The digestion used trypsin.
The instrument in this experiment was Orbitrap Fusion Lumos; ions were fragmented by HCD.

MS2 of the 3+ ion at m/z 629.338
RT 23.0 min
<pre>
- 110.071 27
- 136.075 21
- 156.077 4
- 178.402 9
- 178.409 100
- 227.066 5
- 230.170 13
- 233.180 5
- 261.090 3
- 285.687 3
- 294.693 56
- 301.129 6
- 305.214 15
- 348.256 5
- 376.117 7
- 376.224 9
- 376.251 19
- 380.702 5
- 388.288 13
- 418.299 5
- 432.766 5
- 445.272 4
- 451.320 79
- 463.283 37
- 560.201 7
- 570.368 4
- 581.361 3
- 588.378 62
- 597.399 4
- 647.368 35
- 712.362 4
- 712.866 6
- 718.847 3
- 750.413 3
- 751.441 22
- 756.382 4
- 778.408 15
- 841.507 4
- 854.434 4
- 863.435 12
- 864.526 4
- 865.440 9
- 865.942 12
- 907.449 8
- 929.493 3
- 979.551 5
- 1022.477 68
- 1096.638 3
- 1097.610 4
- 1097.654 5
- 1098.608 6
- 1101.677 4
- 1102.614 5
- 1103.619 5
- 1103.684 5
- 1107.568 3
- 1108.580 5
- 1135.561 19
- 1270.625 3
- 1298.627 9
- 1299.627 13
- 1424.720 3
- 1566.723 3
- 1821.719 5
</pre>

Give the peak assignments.
110.071: immonium H
136.075: immonium Y
261.090: internal ME
294.693: y2^2+
301.129: internal YH
305.214: cleaved tag
348.256: a1
376.117: internal MED
376.224: y3^2+
376.251: b1
432.766: y4^2+
445.272: b2-H2O
451.320: y1
463.283: b2
560.201: internal PSMED
570.368: y2-H2O
588.378: y2
647.368: b4
712.362: y9^2+
712.866: y9^2+ iso1
750.413: a5
751.441: y3
778.408: b5
864.526: y4
907.449: b6
979.551: y5
1022.477: b7
1107.568: a8
1135.561: b8
1270.625: a9
1298.627: b9
1299.627: b9 iso1

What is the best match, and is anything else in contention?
{"[+304.2071]-ASPSMEDLYHK[+304.2071]": "very high"}

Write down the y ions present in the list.
y1, y2, y3, y4, y5 and y9.

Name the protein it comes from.
Cell division cycle and apoptosis regulator protein 1 (CCAR1, Q8IX12), residues 453 to 463.